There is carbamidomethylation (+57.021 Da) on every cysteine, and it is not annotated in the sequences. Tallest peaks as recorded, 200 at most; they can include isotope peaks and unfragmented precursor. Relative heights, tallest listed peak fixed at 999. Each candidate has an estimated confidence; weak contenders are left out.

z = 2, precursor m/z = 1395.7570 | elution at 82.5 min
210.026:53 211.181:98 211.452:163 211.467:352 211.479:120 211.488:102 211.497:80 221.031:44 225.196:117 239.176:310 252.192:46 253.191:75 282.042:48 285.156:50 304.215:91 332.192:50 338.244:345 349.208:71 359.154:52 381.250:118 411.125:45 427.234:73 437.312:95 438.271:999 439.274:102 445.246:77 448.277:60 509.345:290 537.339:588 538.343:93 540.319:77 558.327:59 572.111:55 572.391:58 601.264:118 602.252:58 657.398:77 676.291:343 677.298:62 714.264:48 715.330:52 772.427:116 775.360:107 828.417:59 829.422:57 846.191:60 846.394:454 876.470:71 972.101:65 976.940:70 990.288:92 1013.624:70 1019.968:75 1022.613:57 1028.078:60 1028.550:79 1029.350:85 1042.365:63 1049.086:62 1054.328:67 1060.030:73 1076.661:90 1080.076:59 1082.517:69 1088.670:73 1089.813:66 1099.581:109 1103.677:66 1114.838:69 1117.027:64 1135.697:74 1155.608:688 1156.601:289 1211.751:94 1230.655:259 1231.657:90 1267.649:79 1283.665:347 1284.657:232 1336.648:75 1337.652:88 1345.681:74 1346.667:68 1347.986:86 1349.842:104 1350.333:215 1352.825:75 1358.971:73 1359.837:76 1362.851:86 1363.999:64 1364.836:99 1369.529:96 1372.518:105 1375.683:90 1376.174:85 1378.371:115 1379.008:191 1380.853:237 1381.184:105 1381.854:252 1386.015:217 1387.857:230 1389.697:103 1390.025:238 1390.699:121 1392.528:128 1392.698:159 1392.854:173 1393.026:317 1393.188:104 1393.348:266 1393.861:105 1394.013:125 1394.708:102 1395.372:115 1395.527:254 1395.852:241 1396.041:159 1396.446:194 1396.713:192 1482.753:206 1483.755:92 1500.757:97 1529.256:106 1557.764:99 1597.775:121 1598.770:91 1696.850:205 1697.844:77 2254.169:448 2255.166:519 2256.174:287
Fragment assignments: 676.291 is y6, 775.360 is y7 +V, 846.394 is y8 +A, 1155.608 is y11 +PLV, 1283.665 is y13 +GA, 1482.753 is y15 +AQ, 1597.775 is y16 +D, 1696.850 is y17 +V, 2254.169 is y22, 253.191 is b2 +(+26)-IL, 381.250 is b3 +Q, 438.271 is b4 +G, 537.339 is b5 +V, 601.264 is y5-H2O, 225.196 is a2, 509.345 is a5, 285.156 is internal-QGV, 445.246 is internal-PVFT, 558.327 is internal-PVFTI, 657.398 is internal-PVFTIV, 439.274 is b4 isotope, 538.343 is b5 isotope, 677.298 is y6 isotope, 1284.657 is y13 isotope, 1483.755 is y15 isotope, 1598.770 is y16 isotope, 1697.844 is y17 isotope, 2255.166 is y22 isotope, 2256.174 is y22 2nd isotope
ID: (+26)-ILQGVPVFTIVDAQGAPLVAVGNDNEK
Confidence: tentative
Observed mass: 2789.499 Da

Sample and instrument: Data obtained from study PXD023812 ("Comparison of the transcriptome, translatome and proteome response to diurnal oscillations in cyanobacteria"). The biological material was derived from Synechocystis sp. PCC 6803 substr. GT-I. Recorded for this sample: strain: PCC 6803 substrain GT-I; material: cells; medium: BG-11; setting: turbidostat photobioreactor, artificial day-night light regime, 7% CO2. Protein digestion was performed with trypsin. Note that the data were acquired on Q Exactive HF with HCD fragmentation.